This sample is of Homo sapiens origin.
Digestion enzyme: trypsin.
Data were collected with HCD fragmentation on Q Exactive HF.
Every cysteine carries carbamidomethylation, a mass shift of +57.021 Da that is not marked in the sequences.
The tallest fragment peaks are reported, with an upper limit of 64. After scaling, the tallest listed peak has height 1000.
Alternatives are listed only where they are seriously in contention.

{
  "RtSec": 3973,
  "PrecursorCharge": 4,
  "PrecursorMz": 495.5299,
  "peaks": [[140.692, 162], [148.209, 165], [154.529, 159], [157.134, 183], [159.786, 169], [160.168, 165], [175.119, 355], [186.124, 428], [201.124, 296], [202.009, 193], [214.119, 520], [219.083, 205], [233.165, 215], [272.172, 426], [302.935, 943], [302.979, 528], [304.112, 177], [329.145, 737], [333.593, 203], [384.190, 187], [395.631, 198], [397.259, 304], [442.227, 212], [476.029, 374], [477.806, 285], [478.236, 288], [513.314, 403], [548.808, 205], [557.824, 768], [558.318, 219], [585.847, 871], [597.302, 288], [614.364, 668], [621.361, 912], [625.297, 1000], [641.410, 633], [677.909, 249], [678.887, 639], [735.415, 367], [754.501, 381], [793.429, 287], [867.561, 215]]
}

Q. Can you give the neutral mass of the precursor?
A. 1978.090 Da = 4 × (m/z − 1.00728).

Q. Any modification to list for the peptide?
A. No modifications to list.

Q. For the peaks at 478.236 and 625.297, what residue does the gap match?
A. The separation is 147.061, consistent with phenylalanine (F) at residue mass 147.068.

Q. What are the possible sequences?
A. KYDAFLASESLIKQIPR
Conf.: secure, 99%

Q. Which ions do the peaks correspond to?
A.
  175.12 y1
  272.17 y2
  304.11 SES internal
  477.81 y8²⁺
  478.24 b4
  513.31 y4
  585.85 y10²⁺
  597.30 a5
  621.36 y11²⁺
  625.30 b5
  641.41 y5
  677.91 y12²⁺
  754.50 y6

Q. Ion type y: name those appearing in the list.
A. y1, y2, y4, y5, y6, y8, y10, y11 and y12.

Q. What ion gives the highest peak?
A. m/z 625.297 is identified as b5, representing the first 5 residues (KYDAF), charge 1+.

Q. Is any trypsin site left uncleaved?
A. 2, after K1 and K13.